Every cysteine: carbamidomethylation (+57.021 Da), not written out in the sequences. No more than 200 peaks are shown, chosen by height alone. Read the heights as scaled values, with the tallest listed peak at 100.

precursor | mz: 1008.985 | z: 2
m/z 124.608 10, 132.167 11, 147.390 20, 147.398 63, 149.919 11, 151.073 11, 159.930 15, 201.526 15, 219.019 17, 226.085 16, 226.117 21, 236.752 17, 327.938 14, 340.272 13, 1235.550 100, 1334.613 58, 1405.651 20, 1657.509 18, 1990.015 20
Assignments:
APG internal 226.117
y_10 1235.550
y_11 1334.613
y_12 1405.651
Ranked matches:
#1 LAPGAMAAVGLSWEQCEAR	60%
Precursor neutral mass: 2015.955 Da

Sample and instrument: Species in the dataset: Spodoptera frugiperda and Trichoplusia ni. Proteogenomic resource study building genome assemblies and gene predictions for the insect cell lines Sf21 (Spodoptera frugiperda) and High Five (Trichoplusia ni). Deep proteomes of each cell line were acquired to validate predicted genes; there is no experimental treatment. Sample conditions: strain: High Five; material: cells; extract: tryptic peptides, high pH reversed-phase prefractionated; method: MaxQuant Andromeda peak list, HCD FTMS. The peptides result from digestion with trypsin. Where isotope peaks gave a fragment's charge, it was converted to its singly charged m/z.